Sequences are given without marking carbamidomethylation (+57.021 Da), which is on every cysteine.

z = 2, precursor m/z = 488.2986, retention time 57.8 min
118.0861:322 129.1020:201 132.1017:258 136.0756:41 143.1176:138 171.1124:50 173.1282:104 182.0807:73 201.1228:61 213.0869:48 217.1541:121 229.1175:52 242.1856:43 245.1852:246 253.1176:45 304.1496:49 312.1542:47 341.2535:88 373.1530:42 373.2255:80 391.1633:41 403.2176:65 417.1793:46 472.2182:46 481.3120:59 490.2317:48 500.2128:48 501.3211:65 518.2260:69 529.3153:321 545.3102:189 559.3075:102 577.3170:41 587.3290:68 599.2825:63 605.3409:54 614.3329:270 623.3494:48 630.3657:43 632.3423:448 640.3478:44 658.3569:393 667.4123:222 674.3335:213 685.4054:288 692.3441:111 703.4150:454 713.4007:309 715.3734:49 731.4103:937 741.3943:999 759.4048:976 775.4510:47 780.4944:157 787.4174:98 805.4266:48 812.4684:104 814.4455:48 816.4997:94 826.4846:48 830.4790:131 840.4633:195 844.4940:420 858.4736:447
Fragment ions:
132.1017 → y1
242.1856 → b2
245.1852 → y2
341.2535 → b3
391.1633 → int VGM(+15.99)S
481.3120 → b5-CH4SO
545.3102 → b5
614.3329 → b6-H2O
632.3423 → b6
667.4123 → b7-CH4SO
703.4150 → a7
713.4007 → b7-H2O
731.4103 → b7
780.4944 → b8-CH4SO
816.4997 → a8
826.4846 → b8-H2O
844.4940 → b8
Putative IDs:
  KLVGM(+15.99)SVLL | confident, 98%
Modifications: oxidation on M5 | Matched intensity: 39% | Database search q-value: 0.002 | Precursor neutral mass: 974.583 Da | Stretches of unproven order: K1-L2, G4-M5

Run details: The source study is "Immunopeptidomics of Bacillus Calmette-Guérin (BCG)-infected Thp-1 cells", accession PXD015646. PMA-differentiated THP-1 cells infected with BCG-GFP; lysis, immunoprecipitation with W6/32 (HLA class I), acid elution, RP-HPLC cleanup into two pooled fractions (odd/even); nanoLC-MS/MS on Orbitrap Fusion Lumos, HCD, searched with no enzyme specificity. Sample conditions: organism: Homo sapiens infected with Mycobacterium bovis BCG; strain: THP-1; material: macrophage-like cells (PMA-differentiated); treatment: infection with BCG-GFP; extract: HLA class I-bound peptides (W6/32 immunoprecipitation); fraction: pooled odd HPLC fractions. The samples were not digested with a protease. The instrument in this experiment was Orbitrap Fusion Lumos.